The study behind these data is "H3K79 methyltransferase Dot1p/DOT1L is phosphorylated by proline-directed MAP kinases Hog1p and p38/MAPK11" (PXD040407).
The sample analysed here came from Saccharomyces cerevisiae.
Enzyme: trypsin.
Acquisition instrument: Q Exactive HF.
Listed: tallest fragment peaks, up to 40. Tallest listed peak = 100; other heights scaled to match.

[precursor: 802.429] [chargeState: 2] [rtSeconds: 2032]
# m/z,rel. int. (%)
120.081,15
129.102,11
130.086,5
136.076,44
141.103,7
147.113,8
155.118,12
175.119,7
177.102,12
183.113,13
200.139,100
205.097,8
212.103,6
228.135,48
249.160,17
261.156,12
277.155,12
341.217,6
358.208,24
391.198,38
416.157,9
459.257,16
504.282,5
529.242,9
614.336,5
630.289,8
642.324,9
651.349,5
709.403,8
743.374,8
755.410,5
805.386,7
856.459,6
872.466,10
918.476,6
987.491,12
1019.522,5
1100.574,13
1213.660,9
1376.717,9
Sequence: NIYLIDYHLTPNK, 0.99
PTMs: none
Calculated monoisotopic mass: 1602.8406 Da
Matched intensity: 75%
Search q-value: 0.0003
Protein match: Inactive deaminase YJL070C (YJL070C, P40361)
Precursor neutral mass: 1602.843 Da
Order not fixed by the main ion series: N1-I2, H8-L9
Labelled peaks:
- 200.14: a2
- 228.14: b2
- 136.08: immonium Y
- 391.20: b3
- 358.21: y3
- 249.16: internal IY-CO
- 459.26: y4
- 1100.57: y9
- 987.49: y8
- 261.16: y2
- 277.16: internal IY
- 129.10: y1-H2O
- 872.47: y7
- 1376.72: y11
- 1213.66: y10
- 529.24: internal IDYH
- 416.16: internal DYH
- 147.11: y1
- 709.40: y6
- 212.10: internal PN
- 504.28: b4
- 130.09: y1-NH3